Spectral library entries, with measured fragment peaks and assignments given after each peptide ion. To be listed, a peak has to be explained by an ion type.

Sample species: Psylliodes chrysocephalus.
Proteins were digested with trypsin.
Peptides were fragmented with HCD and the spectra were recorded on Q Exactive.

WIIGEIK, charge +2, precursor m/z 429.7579
84.081(6) [imm(K-NH3)];
86.097(100) [imm(L/I)];
102.056(2) [imm(E)];
129.102(18) [y1-H2O];
130.087(11) [y1-NH3];
147.113(27) [y1];
159.092(63) [imm(W)];
171.113(5) [internal IG];
187.069(2) [internal GE];
199.180(64) [internal II-CO];
227.175(13) [internal II];
242.185(7) [y2-H2O];
260.196(47) [y2];
272.176(90) [a2];
300.153(25) [internal IGE];
413.237(10) [internal IIGE];
421.244(24) [prec-NH3++];
446.262(23) [y4];
559.345(45) [y5];
672.429(15) [y6]
Certainty: 98%

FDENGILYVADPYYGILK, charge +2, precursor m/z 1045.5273
147.113(9) [y1];
235.107(7) [a2];
260.197(11) [y2];
263.103(15) [b2];
284.125(9) [internal ADP];
285.158(13) [internal NGI];
392.144(8) [b3];
416.141(12) [internal DENG];
430.302(19) [y4];
481.211(6) [internal PYYG];
546.180(9) [b5-NH3];
563.207(17) [b5];
593.368(13) [y5];
594.292(9) [internal PYYGI];
658.289(9) [b6-H2O];
659.266(14) [b6-NH3];
707.373(7) [internal PYYGIL];
772.353(7) [b7-NH3];
853.483(100) [y7];
951.482(16) [y8-NH3];
968.505(22) [y8];
1036.518(6) [prec-H2O++];
1039.543(38) [y9];
1138.617(39) [y10];
1301.678(51) [y11];
1414.762(59) [y12];
1584.849(6) [y14]
Certainty: 99%

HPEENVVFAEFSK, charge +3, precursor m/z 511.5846
120.081(87) [imm(F)];
129.102(52) [y1-H2O];
130.086(19) [y1-NH3];
147.113(36) [y1];
234.145(23) [y2];
235.120(38) [b2];
247.108(9) [b4++];
348.155(27) [internal FAE];
381.214(31) [y3];
492.242(9) [y4-H2O];
493.205(15) [b4];
581.293(41) [y5];
589.236(24) [b5-H2O];
607.246(83) [b5];
678.321(24) [a6];
688.303(24) [b6-H2O];
706.315(84) [b6];
728.361(100) [y6];
805.380(14) [b7];
827.432(18) [y7]
Certainty: 99%

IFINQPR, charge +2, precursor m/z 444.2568
70.066(6) [imm(P)];
84.045(2) [imm(Q-NH3)];
86.097(100) [imm(L/I)];
101.071(5) [imm(Q)];
120.081(27) [imm(F)];
175.119(11) [y1];
200.139(2) [internal IN-CO];
228.135(4) [internal IN];
233.165(50) [a2];
255.145(3) [y2-NH3];
261.159(21) [b2];
272.171(7) [y2];
379.200(2) [y6-NH3++];
387.719(1) [y6++];
400.229(4) [y3];
514.271(21) [y4];
627.356(34) [y5];
774.421(11) [y6]
Certainty: 99%

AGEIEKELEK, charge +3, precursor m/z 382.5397
84.045(10) [imm(E-H2O)];
84.081(39) [imm(K-NH3)];
86.097(75) [imm(L/I)];
101.071(26) [a2];
102.055(30) [imm(E)];
129.066(29) [b2];
129.102(47) [y1-H2O];
130.086(26) [y1-NH3];
147.113(46) [y1];
159.076(27) [internal GE-CO];
187.071(42) [internal GE];
215.139(25) [internal EI-CO];
243.134(16) [internal EI];
258.109(5) [b3];
258.145(16) [y2-H2O];
276.156(5) [y2];
300.154(6) [internal GEI];
371.236(2) [y3-H2O];
379.206(11) [y6-H2O++];
388.210(3) [y6++];
389.237(10) [y3];
444.754(33) [y7++];
500.271(43) [y4-H2O];
509.273(10) [y8++];
518.280(14) [y4];
528.778(5) [y9-H2O++];
537.787(100) [y9++];
611.302(4) [b6-NH3];
646.377(24) [y5];
757.404(3) [y6-H2O];
775.421(36) [y6];
888.498(13) [y7]
Certainty: 99%

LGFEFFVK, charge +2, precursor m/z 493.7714
72.081(6) [imm(V)];
84.081(3) [imm(K-NH3)];
86.097(100) [imm(L/I)];
120.081(29) [imm(F)];
129.102(7) [y1-H2O];
130.086(5) [y1-NH3];
143.118(8) [a2];
147.113(11) [y1];
171.113(14) [b2];
177.103(4) [internal GF-CO];
205.097(4) [internal GF];
246.181(7) [y2];
249.123(4) [internal FE-CO];
277.118(7) [internal FE];
295.145(2) [internal FF];
334.140(3) [internal GFE];
393.249(6) [y3];
408.719(2) [y6++];
424.187(6) [internal FEF];
481.207(4) [internal GFEF];
540.320(10) [y4];
669.361(8) [y5];
816.431(7) [y6];
873.451(20) [y7]
Certainty: 99%